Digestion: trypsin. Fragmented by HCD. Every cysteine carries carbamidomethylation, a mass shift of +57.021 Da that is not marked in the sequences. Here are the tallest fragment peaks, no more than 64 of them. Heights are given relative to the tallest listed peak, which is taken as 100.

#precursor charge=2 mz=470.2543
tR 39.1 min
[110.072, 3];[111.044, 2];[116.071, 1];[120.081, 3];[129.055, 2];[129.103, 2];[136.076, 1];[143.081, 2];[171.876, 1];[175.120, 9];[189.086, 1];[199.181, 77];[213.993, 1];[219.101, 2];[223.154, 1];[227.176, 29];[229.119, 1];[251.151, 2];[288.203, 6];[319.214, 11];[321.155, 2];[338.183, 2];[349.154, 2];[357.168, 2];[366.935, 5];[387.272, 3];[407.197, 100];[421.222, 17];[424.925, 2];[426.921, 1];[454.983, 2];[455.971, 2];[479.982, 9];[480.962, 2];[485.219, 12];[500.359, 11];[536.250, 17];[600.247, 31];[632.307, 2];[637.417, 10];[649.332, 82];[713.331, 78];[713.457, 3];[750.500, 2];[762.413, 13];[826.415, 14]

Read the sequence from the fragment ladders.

The precursor sits at m/z 470.2543 with charge 2+, so the neutral mass is 938.494 Da.

Starting from water plus a proton (19.018), the y series reads from the C-terminus:
y1 175.120: +156.102 = R
y2 338.183: +163.063 = Y
y3 485.219: +147.036 = M(+15.99)
y4 600.247: +115.028 = D
y5 713.331: +113.084 = L/I
y6 826.415: +113.084 = L/I
Mass difference, last y ion to MH+: 113.09 = L/I

Sequence matched: LLLDM(+15.99)YR (theoretical mass 938.490 Da). The ladders do not distinguish L from I.

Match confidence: 0.98
Peaks accounted for:
  175.120 y1 +R
  338.183 y2 +Y
  485.219 y3 +M(+15.99)
  600.247 y4 +D
  713.331 y5 +L
  357.168 y5(2+)
  826.415 y6 +L
  227.176 b2 +LL
  321.155 y2-NH3
  421.222 y3-CH4SO
  536.250 y4-CH4SO
  649.332 y5-CH4SO
  762.413 y6-CH4SO
  199.181 a2
  229.119 int(LD)
  136.076 imm Y